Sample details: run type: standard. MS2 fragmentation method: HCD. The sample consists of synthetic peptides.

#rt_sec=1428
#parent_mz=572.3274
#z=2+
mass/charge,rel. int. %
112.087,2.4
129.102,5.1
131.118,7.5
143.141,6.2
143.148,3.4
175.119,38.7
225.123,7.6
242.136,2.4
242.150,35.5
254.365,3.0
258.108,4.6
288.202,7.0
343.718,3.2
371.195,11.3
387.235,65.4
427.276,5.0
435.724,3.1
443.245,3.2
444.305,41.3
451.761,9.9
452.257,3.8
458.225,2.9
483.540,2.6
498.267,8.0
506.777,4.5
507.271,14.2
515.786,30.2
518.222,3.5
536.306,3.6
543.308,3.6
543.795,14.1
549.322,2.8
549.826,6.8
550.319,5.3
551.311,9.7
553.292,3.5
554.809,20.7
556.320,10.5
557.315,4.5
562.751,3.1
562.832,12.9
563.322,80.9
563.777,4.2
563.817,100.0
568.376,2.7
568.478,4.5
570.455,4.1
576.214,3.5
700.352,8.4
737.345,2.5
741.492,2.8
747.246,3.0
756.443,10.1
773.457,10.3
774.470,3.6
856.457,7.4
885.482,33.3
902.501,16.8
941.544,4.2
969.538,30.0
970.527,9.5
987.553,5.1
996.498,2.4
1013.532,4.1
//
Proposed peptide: IQESIERLR - 0.99
Modified residues: none
Molecular formula: C48H86N16O16
Explained intensity: 77%
Backbone bonds with an ion: 7 of 8
Residues the ladder does not order: I5-E6
Identified fragments:
175.119	y1
288.202	y2
444.305	y3
343.718	y5(2+)
773.457	y6
387.235	y6(2+)
902.501	y7
451.761	y7(2+)
515.786	y8(2+)
242.150	b2
371.195	b3
458.225	b4
700.352	b6
856.457	b7
969.538	b8
427.276	y3-NH3
556.320	y4-NH3
756.443	y6-NH3
885.482	y7-NH3
443.245	y7-NH3(2+)
1013.532	y8-NH3
506.777	y8-H2O(2+)
507.271	y8-NH3(2+)
225.123	b2-NH3
553.292	b5-H2O
941.544	a8
563.322	parent-H2O(2+)
563.817	parent-NH3(2+)
258.108	internal-QE
112.087	immonium R-NH3